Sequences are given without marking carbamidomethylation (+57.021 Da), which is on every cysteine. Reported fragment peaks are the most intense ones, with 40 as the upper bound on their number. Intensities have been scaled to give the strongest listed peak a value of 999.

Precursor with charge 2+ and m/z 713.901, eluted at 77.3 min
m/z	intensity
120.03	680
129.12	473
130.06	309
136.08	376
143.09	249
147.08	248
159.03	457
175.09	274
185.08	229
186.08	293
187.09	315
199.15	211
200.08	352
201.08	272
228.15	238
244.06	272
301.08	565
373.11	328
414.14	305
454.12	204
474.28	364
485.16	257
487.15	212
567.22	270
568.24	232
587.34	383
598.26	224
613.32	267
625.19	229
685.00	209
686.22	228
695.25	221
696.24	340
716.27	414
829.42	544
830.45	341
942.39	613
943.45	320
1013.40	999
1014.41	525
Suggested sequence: DANIALLELTPTR
Assignment confidence: high
Other possibilities: none
Molecular formula: C62H107N17O21
Bonds covered: 10 of 12
Observed mass: 1425.787 Da
Residues whose order the peaks leave open: D1-A2, P11-T12
Matched peaks:
* 159.03 = a2
* 175.09 = y1
* 187.09 = b2
* 301.08 = b3
* 373.11 = y3
* 414.14 = b4
* 474.28 = y4
* 485.16 = b5
* 587.34 = y5
* 598.26 = b6
* 716.27 = y6
* 829.42 = y7
* 830.45 = y7 isotope
* 942.39 = y8
* 943.45 = y8 isotope
* 1013.40 = y9
* 1014.41 = y9 isotope

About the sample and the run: This sample is of Exaiptasia diaphana origin. Experimental condition: material: host tissue fraction (symbionts removed). Proteolytic enzyme: trypsin. Data were collected with HCD fragmentation on Orbitrap Fusion Lumos. Fragments were measured at unit resolution, so match them within 0.5 m/z.